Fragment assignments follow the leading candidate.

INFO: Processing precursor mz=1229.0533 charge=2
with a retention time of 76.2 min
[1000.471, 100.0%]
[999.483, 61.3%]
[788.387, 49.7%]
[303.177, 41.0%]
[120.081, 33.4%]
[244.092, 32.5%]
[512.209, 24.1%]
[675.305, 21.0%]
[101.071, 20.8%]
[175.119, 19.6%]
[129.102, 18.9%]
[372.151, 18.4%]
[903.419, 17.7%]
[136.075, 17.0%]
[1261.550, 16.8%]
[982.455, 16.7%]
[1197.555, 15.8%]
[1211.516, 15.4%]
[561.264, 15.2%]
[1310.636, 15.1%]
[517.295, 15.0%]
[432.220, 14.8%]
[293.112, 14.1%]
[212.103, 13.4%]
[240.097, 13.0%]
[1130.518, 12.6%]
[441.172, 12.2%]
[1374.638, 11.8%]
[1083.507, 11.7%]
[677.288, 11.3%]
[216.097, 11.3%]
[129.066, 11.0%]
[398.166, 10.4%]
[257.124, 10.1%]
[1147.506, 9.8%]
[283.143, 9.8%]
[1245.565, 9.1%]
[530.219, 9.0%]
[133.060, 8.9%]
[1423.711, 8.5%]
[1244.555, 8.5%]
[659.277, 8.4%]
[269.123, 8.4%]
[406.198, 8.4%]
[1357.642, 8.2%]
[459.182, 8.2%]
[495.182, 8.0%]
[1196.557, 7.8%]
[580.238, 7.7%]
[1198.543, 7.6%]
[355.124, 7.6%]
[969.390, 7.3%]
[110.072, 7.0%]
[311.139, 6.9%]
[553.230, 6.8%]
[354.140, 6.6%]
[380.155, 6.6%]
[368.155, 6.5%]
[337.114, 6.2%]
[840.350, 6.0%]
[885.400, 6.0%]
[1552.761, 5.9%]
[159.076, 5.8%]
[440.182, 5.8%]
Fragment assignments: {"y1 +R": 175.119, "y2 +Q": 303.177, "y3 +E": 432.220, "y4 +E": 561.264, "y5 +N": 675.305, "y6 +L": 788.387, "y7 +N[+0.9840]": 903.419, "y8 +P": 1000.471, "y9 +M[+15.9949]": 1147.506, "y10 +N": 1261.550, "y11 +L": 1374.638, "b2 +DQ": 244.092, "b3 +Q": 372.151, "b4 +S": 459.182, "b5 +A": 530.219, "b6 +F": 677.288, "b7 +Y": 840.350, "b8 +E": 969.390, "y7-H2O": 885.400, "y8-H2O": 982.455, "y9-CH4SO": 1083.507, "y10-CH4SO": 1197.555, "y11-CH4SO": 1310.636, "y12-CH4SO": 1423.711, "y13-CH4SO": 1552.761, "b3-H2O": 354.140, "b3-NH3": 355.124, "b4-H2O": 441.172, "b5-H2O": 512.209, "b6-H2O": 659.277, "a2": 216.097, "p-CH4SO²⁺": 1196.557, "int(SA)": 159.076, "int(QQ)": 257.124, "int(FY-CO)": 283.143, "int(YE)": 293.112, "int(FY)": 311.139, "int(YEI)": 406.198, "int(FYE)": 440.182, "immonium Q": 101.071, "immonium F": 120.081, "immonium Y": 136.075}
Possible sequences: {"DQQSAFYEILNM[+15.9949]PN[+0.9840]LNEEQR picked at isotope +1": "90%"}
Mods: oxidation on M12 and deamidation on N14
Formula: C104H158N28O39S
Matched intensity: 72%
Backbone bonds with an ion: 18 of 19
Observed mass: 2456.092 Da (M+1 peak)

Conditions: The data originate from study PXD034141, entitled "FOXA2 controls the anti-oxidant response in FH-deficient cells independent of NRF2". Organism(s): Mus musculus. Conditions of this sample: strain: Fh1fl/fl cell line; material: cells; genotype: wild type (Fh1 floxed); time: 48 hours culture; extract: RIME immunoprecipitation, on-bead tryptic digest. Proteolysis was carried out with trypsin. Data were collected with HCD fragmentation on Q Exactive HF.